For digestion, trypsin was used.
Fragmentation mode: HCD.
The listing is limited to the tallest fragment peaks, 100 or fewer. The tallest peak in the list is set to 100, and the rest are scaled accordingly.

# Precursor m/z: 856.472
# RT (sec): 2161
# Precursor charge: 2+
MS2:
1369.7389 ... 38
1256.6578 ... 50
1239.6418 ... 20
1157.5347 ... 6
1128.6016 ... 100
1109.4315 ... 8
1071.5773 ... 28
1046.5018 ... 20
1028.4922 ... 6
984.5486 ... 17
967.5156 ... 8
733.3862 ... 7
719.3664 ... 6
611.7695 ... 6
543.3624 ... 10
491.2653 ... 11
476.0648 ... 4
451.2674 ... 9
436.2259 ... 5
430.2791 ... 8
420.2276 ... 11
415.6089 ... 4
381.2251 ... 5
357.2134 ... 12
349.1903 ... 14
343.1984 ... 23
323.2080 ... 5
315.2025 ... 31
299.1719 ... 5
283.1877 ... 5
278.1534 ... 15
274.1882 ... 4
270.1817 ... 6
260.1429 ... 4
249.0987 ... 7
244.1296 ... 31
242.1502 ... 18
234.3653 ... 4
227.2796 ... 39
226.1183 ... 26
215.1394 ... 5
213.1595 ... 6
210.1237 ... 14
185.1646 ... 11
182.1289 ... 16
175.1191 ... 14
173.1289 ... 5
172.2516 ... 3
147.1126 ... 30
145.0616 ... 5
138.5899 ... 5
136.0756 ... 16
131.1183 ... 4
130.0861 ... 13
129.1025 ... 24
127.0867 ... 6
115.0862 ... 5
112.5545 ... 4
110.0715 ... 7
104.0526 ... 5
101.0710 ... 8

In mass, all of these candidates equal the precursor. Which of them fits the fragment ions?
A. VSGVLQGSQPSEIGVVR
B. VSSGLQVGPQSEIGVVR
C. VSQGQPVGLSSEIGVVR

Candidate A, VSGVLQGSQPSEIGVVR. Matched b and y ions stand at 11 for A, 5 for B and 4 for C.

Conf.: 0.99
Assignments:
* 101.0710 = imm. Q
* 145.0616 = int. SG
* 175.1191 = y1
* 185.1646 = int. VL-CO
* 213.1595 = int. VL
* 226.1183 = b3-H2O
* 242.1502 = int. LQ
* 244.1296 = b3
* 270.1817 = int. GVL
* 274.1882 = y2
* 299.1719 = int. LQG
* 315.2025 = a4
* 343.1984 = b4
* 357.2134 = int. SGVL
* 430.2791 = y4
* 543.3624 = y5
* 967.5156 = y9-NH3
* 984.5486 = y9
* 1071.5773 = y10
* 1128.6016 = y11
* 1239.6418 = y12-NH3
* 1256.6578 = y12
* 1369.7389 = y13